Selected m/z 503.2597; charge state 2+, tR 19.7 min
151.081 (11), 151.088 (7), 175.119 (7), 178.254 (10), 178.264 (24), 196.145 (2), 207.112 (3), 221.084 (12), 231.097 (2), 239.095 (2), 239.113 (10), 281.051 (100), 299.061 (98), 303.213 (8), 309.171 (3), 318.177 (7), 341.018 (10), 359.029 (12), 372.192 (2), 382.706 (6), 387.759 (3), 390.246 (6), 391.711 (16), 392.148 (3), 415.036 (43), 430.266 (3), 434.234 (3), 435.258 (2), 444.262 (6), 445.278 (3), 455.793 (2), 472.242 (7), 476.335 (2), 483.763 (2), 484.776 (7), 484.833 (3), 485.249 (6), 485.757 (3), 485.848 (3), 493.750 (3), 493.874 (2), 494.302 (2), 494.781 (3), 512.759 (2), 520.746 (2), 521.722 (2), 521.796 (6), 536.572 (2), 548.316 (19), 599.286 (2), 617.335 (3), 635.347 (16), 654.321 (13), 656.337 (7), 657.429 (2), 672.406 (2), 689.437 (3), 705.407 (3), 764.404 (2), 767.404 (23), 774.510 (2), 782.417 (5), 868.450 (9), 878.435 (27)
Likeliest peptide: HTIGYGTTR
Confidence: highly likely
Close rivals: n/a
Mods: none
Chemical formula: C43H68N14O14
Calculated mass: 1004.5039 Da
Precursor error: +0.9 ppm
Matched intensity: 11%
From protein: Leucine-rich repeat transmembrane protein FLRT1 (FLRT1, Q9NZU1)
Location: 651-659
Protein's organism: Homo sapiens
Neutral mass: 1004.505 Da
Annotated peaks: 175.119 = y1, 239.113 = b2, 434.234 = y4, 654.321 = y6, 767.404 = y7, 868.450 = y8

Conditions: Species sampled: Homo sapiens. The peptides were not produced by a protease digestion step. Acquisition: CID on Orbitrap Fusion Lumos.